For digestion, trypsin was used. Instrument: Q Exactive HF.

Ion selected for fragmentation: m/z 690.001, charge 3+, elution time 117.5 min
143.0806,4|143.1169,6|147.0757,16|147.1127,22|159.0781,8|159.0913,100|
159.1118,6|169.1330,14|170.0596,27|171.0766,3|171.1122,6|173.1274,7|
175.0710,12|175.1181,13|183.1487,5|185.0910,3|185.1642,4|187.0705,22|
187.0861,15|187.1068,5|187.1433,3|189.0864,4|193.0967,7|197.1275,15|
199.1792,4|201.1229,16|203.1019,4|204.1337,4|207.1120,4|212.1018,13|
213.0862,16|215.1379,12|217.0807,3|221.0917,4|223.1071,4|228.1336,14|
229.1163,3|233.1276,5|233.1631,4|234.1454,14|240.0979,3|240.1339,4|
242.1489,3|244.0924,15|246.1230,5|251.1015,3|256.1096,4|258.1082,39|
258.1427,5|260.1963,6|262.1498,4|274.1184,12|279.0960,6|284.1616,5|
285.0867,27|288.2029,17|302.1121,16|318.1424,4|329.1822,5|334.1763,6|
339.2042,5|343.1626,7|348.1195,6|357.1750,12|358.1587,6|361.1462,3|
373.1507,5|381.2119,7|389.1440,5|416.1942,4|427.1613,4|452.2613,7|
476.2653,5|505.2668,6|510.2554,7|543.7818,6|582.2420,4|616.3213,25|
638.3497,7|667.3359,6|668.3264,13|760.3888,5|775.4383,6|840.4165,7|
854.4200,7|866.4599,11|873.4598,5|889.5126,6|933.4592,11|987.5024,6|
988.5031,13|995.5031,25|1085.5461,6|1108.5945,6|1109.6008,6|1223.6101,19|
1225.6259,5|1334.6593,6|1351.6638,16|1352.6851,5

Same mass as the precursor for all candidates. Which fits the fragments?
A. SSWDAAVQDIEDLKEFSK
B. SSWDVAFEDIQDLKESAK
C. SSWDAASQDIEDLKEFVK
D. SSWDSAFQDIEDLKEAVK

(A)
Looking at matched b and y ions, we get 13 for A, 4 for B, 5 for C and 5 for D.

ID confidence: 99%
Labelled peaks: Imm-W at 159.0913; int DAA at 258.1082; y8+ at 995.5031; y1+ at 147.1127; y10+ at 1223.6101; y11+ at 1351.6638; a2+ at 147.0757; y2+ at 234.1454; b2+ at 175.0710; int QDI at 357.1750; y7+ at 866.4599; y3+ at 381.2119; y5+ at 638.3497; int VQD at 343.1626; y15++ at 854.4200; y4+ at 510.2554; y9+ isotope at 1109.6008; y11-H2O++ at 667.3359; y9+ at 1108.5945; int DIE at 358.1587; int WDA at 373.1507; int SWD at 389.1440; b3+ at 361.1462; int AAV at 242.1489